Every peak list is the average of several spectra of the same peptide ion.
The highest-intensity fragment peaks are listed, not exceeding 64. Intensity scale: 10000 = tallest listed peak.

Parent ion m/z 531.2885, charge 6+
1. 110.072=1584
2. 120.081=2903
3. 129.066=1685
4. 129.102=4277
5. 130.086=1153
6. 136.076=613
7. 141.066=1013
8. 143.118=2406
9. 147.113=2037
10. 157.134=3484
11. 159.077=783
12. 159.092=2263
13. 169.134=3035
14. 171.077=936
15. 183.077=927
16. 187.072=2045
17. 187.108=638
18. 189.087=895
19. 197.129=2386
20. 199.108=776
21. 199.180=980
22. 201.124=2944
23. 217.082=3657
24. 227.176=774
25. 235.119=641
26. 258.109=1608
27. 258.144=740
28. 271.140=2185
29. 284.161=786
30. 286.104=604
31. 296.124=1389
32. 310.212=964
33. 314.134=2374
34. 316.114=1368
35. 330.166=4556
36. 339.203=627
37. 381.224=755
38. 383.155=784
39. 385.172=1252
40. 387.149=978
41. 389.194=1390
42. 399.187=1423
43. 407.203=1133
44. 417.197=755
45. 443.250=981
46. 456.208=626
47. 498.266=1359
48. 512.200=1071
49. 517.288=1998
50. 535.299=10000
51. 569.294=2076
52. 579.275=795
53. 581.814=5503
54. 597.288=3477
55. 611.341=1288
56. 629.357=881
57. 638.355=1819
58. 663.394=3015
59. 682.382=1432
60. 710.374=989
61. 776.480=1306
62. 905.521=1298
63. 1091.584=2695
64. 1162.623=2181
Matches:
1) TDLISVAVEPTDSPVIAQALAGEEIKPGPHK, 90%
Formula: C141H232N36O47
Calculated mass: 3181.6871 Da
Cleavages seen: 13 of 30
From protein: Cysteine synthase A (cysK, P0ABK5)
Protein's organism: Escherichia coli
Residues the ladder does not order: T1-D2, S5-V6, A7-A19, G22-E23, P27-G28, P29-H30
Peak assignments: 147.113: y1, 381.224: y3, 535.299: y5, 663.394: y6, 776.480: y7, 905.521: y8, 1091.584: y10, 1162.623: y11, 581.814: y11(2+), 638.355: y12(2+), 217.082: b2, 330.166: b3, 443.250: b4, 629.357: b6, 129.102: y1-H2O, 130.086: y1-NH3, 611.341: b6-H2O, 682.382: b7-H2O, 189.087: a2, 129.066: internal-AG, 159.077: internal-GE-CO, 169.134: internal-PV-CO, 187.072: internal-GE, 187.108: internal-SV, 197.129: internal-PV, 199.108: internal-PT, 199.180: internal-LI-CO, 201.124: internal-IS, 227.176: internal-LI, 235.119: internal-PH, 258.109: internal-AGE, 258.144: internal-SVA, 271.140: internal-AQA, 284.161: internal-SPV, 296.124: internal-PTD-H2O, 310.212: internal-PVI, 314.134: internal-PTD, 316.114: internal-GEE, 387.149: internal-AGEE, 389.194: internal-PGPH, 399.187: internal-DSPV, 597.288: internal-PTDSPV, 110.072: imm(H)

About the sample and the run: Species of origin: Escherichia coli. Note that fragmentation was by HCD.